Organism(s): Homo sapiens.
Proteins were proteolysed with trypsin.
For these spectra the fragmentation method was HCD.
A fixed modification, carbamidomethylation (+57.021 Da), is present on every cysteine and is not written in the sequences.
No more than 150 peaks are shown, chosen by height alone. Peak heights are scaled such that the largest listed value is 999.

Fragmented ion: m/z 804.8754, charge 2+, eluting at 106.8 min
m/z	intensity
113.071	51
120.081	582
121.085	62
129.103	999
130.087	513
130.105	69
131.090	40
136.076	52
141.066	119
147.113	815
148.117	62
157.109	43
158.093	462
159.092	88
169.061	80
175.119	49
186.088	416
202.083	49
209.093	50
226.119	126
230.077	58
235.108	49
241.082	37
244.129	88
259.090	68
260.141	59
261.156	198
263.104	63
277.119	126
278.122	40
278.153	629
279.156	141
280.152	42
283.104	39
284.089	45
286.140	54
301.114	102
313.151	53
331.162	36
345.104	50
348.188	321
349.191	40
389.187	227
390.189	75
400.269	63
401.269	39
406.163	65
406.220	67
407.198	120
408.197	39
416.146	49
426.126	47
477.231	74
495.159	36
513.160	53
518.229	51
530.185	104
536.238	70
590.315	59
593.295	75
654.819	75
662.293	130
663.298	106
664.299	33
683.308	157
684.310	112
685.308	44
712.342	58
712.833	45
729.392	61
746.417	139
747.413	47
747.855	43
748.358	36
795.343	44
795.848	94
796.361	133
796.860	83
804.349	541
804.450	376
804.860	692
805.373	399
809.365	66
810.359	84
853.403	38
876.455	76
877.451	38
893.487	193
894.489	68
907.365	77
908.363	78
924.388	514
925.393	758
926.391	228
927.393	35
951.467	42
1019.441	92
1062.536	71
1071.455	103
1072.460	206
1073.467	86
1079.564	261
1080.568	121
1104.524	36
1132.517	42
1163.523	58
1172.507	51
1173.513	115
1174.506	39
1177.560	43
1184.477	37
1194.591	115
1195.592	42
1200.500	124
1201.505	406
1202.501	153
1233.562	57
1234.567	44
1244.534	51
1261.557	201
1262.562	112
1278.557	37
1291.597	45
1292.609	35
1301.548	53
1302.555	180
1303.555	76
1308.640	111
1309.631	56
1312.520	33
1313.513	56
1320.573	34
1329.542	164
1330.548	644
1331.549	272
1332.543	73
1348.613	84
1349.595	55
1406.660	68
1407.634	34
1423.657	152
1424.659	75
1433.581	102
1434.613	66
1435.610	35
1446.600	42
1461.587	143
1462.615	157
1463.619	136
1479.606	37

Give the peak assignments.
- 147.113: y1 +K
- 261.156: y2 +N
- 348.188: y3 +S
- 477.231: y4 +E
- 590.315: y5 +L
- 746.417: y6 +R
- 893.487: y7 +F
- 1079.564: y8 +W
- 1194.591: y9 +D
- 1308.640: y10 +N
- 654.819: y10++
- 1423.657: y11 +D
- 712.342: y11++
- 747.855: y12++ +A
- 186.088: b2 +NA
- 301.114: b3 +D
- 530.185: b5 +ND
- 1019.441: b8 +WFR
- 1132.517: b9 +L
- 1261.557: b10 +E
- 129.103: y1-H2O
- 130.087: y1-NH3
- 244.129: y2-NH3
- 331.162: y3-NH3
- 729.392: y6-NH3
- 876.455: y7-NH3
- 1062.536: y8-NH3
- 1177.560: y9-NH3
- 1291.597: y10-NH3
- 169.061: b2-NH3
- 283.104: b3-H2O
- 284.089: b3-NH3
- 513.160: b5-NH3
- 1244.534: b10-NH3
- 158.093: a2
- 1104.524: a9
- 1233.562: a10
- 796.361: precursor-NH3++
- 202.083: internal SN
- 230.077: internal DN
- 345.104: internal DND
- 120.081: imm. F
- 159.092: imm. W
- 121.085: imm. F isotope
- 130.105: y1-H2O isotope
- 131.090: y1-NH3 isotope
- 148.117: y1 isotope
- 349.191: y3 isotope
- 748.358: y12++ isotope
- 796.860: precursor-NH3++ isotope
- 894.489: y7 isotope
- 1080.568: y8 isotope
- 1195.592: y9 isotope
- 1234.567: a10 isotope
- 1262.562: b10 isotope
- 1292.609: y10-NH3 isotope
- 1424.659: y11 isotope

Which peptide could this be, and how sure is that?
  NADNDWFRLESNK (0.99)